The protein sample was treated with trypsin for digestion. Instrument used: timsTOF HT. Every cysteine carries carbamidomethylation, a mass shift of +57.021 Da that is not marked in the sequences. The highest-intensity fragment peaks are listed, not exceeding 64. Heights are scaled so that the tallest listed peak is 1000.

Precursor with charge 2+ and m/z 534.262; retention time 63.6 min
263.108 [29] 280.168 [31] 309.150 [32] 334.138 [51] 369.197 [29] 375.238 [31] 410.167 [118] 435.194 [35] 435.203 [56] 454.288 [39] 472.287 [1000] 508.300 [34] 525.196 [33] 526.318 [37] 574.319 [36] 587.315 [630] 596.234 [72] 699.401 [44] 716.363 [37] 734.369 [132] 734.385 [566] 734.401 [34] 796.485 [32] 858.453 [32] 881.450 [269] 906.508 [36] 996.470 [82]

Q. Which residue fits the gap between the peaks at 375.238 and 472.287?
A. The gap comes to 97.049. The residue that fits is proline (P), residue mass 97.053.

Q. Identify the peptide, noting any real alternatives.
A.
  ADFFDPSIR | confident, 99%

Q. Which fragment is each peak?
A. y3+ 375.24; y4+ 472.29; y5+ 587.32; y6+ 734.39; y7+ 881.45; y8+ 996.47; b3+ 334.14; b5+ 596.23; y6-H2O+ 716.36; internal-DFF 410.17; internal-DFFD 525.20